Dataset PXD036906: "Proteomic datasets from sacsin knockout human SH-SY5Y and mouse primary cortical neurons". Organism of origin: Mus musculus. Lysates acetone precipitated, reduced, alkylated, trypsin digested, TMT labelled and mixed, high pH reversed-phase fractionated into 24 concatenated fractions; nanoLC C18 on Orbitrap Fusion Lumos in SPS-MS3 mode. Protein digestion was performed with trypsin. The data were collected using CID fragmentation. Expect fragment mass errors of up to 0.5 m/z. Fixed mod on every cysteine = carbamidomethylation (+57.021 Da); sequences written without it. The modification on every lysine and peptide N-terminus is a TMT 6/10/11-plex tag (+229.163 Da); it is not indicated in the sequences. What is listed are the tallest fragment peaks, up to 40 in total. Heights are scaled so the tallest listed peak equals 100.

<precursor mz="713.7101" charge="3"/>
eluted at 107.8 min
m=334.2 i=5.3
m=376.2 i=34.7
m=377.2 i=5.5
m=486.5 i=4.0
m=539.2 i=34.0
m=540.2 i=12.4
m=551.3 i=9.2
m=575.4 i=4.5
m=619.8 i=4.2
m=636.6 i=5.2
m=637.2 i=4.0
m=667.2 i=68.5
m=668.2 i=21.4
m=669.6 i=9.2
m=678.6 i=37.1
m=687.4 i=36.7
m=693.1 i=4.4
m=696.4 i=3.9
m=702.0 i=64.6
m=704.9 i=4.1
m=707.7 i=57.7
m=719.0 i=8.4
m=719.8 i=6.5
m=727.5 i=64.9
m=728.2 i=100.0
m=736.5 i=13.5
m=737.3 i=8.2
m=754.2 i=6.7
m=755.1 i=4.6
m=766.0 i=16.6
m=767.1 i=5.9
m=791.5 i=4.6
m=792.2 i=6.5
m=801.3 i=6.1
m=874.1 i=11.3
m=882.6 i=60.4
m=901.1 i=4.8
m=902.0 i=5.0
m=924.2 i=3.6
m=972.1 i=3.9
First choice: FDYVFAENGTVQYK 0.99
PTMs: only the fixed ones
Formula: C95[13C]8H149N19[15N]2O28
Precursor error: -0.2 ppm
Explained intensity: 51%
Cleavages seen: 9 of 13
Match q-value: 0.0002
From protein: Phosphomannomutase 1 (Pmm1, O35621)
Protein positions: 73-86
Precursor neutral mass: 2138.108 Da
Order taken from the database: F1-V4, A6-E7
Fragment assignments:
376.2,y1
539.2,y2
667.2,y3
334.2,y3++
766.0,y4
924.2,y6
619.8,y9++
754.2,b4
551.3,b7++
636.6,b9++
687.4,b10++
736.5,b11++
882.6,b13++
707.7,precursor-H2O+++
540.2,y2 M+1
668.2,y3 M+1
767.1,y4 M+1